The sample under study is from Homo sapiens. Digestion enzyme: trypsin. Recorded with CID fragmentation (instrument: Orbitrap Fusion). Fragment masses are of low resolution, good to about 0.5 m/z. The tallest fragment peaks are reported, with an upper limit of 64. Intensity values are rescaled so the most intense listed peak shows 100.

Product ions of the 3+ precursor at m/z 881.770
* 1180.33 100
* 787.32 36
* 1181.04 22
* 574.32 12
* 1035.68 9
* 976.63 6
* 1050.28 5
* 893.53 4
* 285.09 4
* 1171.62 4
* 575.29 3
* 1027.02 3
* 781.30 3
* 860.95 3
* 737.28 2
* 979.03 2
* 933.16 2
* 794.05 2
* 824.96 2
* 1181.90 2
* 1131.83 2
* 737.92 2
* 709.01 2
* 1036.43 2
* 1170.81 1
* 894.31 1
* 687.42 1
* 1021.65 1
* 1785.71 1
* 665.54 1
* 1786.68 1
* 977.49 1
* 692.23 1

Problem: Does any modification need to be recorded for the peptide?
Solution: Yes, the following: a TMT 6/10/11-plex tag on K22.

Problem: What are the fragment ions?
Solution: 574.32 y3, 687.42 y4, 737.28 y12++, 933.16 y15++, 976.63 y16++, 1050.28 y17++, 1180.33 y19++, 787.32 y19+++, 285.09 b3, 979.03 b18++, 1035.68 b19++, 575.29 y3 isotope

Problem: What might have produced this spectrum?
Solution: NGLPYFSYDLGSGDTHTMIPTK[TMT6plex]
Assignment confidence: almost certain

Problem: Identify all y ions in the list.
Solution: y3, y4, y12, y15, y16, y17 and y19.

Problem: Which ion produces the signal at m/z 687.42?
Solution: The peak at m/z 687.42 is the ion y4, which here means the last 4 residues (IPTK), charge 1+.

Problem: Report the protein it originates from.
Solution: Laminin subunit alpha-2 (LAMA2, P24043), residues 2820 to 2841.